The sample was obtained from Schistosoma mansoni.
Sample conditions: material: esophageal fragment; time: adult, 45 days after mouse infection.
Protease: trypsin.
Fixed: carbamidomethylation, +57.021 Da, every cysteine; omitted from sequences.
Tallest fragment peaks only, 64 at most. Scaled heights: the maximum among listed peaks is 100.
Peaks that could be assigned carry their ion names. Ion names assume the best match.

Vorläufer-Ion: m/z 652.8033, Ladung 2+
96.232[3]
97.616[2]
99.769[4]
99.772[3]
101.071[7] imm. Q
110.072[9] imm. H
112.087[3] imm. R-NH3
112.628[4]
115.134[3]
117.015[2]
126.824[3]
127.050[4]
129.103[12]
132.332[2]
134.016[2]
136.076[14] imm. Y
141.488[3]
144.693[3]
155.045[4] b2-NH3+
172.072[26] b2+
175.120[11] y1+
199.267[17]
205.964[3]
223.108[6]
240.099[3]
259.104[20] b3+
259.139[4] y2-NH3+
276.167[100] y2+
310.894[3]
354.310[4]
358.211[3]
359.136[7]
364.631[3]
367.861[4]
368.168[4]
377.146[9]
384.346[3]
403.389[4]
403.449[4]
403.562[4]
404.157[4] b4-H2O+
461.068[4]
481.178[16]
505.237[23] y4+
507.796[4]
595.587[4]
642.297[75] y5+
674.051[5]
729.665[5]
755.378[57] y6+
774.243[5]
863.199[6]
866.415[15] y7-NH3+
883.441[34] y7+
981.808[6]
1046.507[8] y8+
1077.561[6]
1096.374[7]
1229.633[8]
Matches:
1) GNSYQLHNDTR (confidence 99%)
Modified residues: none | Formula: C53H81N19O20 | Theoretical neutral mass: 1303.5905 Da | Mass error: +1.2 ppm | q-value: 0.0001 | Stretches of unproven order: G1-N2, N8-D9